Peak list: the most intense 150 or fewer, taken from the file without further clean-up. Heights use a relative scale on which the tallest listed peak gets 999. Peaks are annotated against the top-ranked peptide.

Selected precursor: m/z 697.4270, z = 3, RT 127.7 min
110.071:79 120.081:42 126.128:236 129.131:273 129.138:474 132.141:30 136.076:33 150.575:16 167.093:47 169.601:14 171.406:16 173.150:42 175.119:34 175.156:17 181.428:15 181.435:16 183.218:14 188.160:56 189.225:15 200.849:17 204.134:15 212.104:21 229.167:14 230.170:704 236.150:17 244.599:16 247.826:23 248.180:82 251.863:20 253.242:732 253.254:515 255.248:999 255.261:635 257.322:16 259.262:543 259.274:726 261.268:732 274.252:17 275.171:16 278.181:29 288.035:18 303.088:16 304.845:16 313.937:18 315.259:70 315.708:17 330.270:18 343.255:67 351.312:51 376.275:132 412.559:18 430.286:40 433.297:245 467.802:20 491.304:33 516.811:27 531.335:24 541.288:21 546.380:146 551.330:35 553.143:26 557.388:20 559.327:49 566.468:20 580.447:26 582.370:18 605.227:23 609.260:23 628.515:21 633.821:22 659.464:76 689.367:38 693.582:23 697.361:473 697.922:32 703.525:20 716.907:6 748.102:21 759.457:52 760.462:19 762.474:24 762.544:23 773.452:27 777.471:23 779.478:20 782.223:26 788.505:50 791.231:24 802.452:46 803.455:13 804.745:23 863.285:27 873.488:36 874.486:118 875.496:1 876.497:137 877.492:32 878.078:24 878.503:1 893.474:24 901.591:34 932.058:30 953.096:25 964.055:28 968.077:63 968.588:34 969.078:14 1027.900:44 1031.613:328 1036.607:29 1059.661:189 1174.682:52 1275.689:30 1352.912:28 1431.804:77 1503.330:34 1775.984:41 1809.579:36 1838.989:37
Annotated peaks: 376.28 y1+; 433.30 y2+; 546.38 y3+; 659.46 y4+; 788.51 y5+; 901.59 y6+; 1059.66 y8+; 1174.68 y9+; 343.26 b1+; 430.29 b2+; 559.33 b3+; 1031.61 b5+; 1431.80 b9+; 315.26 a1+; 531.34 a3+; 230.17 intact tag; 126.13 reporter; 129.13 reporter; 129.14 reporter
Peptide: (tmt)-LSEK(tmt)N(deam)GTIELLGK(tmt)
Confidence: very strong, 99%
Formula: C85[13C]12H167N18[15N]3O28
Calculated monoisotopic mass: 2089.2603 Da
Precursor error: -0.5 ppm
Bonds covered: 11 of 12
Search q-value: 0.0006
Protein: Phenylalanine--tRNA ligase, mitochondrial (MGAL_10B065976, A0A8B6D5H8)
Protein's organism: Mytilus galloprovincialis
Observed mass: 2089.259 Da
Order not fixed by the main ion series: G6-T7

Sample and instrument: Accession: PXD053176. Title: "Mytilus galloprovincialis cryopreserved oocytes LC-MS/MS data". Organism of origin: Mytilus galloprovincialis. The sample: material: oocytes; multiplexed conditions: seawater control, DMSO 1.5 M, ethylene glycol 1.5 M, each cryoprotectant with flash freezing or monitored slow freezing; fraction: 5. Protein digestion was performed with trypsin. Measurements were performed with LTQ Orbitrap Elite as the instrument.